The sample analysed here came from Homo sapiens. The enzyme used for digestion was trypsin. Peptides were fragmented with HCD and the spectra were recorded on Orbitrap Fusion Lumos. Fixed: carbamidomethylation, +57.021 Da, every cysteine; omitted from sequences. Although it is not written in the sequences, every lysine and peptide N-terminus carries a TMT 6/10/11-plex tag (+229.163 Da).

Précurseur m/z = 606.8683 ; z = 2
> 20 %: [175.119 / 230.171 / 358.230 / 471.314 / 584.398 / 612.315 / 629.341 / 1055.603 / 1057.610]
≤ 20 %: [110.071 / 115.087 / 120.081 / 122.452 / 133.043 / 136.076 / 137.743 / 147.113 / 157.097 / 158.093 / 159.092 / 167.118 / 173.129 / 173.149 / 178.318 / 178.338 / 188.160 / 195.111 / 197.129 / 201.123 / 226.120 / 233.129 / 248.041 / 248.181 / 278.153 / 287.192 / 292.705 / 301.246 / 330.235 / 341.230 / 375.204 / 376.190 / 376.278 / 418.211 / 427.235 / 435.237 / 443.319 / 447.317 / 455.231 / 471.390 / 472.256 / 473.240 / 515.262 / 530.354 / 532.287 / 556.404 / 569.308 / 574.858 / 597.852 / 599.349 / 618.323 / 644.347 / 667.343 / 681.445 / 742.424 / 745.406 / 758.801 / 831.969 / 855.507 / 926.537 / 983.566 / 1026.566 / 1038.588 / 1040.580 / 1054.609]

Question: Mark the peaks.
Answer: 175.12 is y1+ +R, 435.24 is y3+ +PY, 532.29 is y4+ +P, 629.34 is y5+ +P, 742.42 is y6+ +L, 855.51 is y7+ +L, 287.19 is b1+ +G, 358.23 is b2+ +A, 471.31 is b3+ +L, 584.40 is b4+ +L, 681.45 is b5+ +P, 158.09 is y1-NH3+, 418.21 is y3-NH3+, 515.26 is y4-NH3+, 612.32 is y5-NH3+, 330.24 is a2+, 443.32 is a3+, 556.40 is a4+, 167.12 is internal-PP-CO, 195.11 is internal-PP, 455.23 is internal-PPPY, 136.08 is imm. Y, 230.17 is cleaved tag

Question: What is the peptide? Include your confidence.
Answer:
* GALLPPPYR (99%)

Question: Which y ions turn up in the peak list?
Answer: y1, y3, y4, y5, y6 and y7.

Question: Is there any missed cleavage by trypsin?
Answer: No missed cleavages.